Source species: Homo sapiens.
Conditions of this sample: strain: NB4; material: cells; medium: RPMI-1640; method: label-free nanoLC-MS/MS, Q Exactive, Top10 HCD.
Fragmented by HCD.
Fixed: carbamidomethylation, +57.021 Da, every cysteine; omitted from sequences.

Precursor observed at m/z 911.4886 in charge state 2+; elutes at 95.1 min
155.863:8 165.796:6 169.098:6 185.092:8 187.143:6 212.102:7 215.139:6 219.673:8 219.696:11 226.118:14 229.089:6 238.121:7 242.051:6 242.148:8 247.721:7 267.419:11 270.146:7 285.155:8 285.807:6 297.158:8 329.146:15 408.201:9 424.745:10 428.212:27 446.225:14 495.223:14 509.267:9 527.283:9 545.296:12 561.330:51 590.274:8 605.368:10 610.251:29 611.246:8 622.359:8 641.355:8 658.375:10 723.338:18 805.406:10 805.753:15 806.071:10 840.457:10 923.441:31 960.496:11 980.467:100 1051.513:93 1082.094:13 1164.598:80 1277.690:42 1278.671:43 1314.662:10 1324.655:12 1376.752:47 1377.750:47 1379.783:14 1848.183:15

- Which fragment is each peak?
  495.22 -> y4, 610.25 -> y5, 723.34 -> y6, 923.44 -> y8, 980.47 -> y9, 1051.51 -> y10, 1164.60 -> y11, 1277.69 -> y12, 1376.75 -> y13, 446.23 -> b5, 545.30 -> b6, 658.38 -> b7, 329.15 -> b4-H2O, 428.21 -> b5-H2O, 527.28 -> b6-H2O, 242.15 -> IAG internal, 1377.75 -> y13 M+1

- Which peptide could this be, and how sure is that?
  #1 GTTSVVIIAGSLLDSCTK: high

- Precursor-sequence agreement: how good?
  Since the calculated m/z is 911.4850, the error works out to +4.0 ppm.

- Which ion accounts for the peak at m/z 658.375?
  Peak at m/z 658.375, assigned b7: the first 7 residues (GTTSVVI), charge 1+.

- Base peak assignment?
  m/z 980.467 is due to y9, that is, the last 9 residues (GSLLDSCTK), charge 1+.